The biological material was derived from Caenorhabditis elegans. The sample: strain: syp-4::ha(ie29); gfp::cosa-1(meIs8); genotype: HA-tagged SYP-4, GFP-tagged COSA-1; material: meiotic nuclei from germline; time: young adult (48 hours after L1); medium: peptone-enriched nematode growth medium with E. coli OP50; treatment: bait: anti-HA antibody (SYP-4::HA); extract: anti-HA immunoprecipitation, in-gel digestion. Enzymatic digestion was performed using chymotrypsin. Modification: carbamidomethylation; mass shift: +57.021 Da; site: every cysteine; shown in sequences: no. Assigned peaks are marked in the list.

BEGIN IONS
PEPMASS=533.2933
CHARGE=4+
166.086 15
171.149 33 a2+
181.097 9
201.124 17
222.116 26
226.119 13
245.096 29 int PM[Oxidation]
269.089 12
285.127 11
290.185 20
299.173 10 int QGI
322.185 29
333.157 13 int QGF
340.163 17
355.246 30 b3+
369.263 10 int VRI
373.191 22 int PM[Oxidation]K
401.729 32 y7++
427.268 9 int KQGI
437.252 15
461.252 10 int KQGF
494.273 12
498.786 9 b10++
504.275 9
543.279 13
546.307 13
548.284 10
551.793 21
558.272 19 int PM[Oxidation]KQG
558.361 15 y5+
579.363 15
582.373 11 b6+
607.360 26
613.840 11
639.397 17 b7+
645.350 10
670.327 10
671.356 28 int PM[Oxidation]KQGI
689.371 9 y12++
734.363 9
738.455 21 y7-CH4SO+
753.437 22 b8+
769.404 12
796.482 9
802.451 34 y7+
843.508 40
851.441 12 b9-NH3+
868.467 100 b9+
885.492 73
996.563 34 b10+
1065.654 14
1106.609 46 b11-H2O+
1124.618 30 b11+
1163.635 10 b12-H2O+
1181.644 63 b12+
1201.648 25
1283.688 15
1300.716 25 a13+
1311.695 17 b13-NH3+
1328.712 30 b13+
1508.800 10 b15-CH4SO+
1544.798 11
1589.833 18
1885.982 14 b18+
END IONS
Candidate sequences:
#1 VVRIGGGNDKQGFPM[Oxidation]KQGIL | secure, 99%
Modifications: oxidation on M15
Calculated monoisotopic mass: 2129.1415 Da
Intensity explained: 58%
Neutral mass: 2129.144 Da
Stretches of unproven order: V1-R3, I4-G6, P14-M15, K16-G18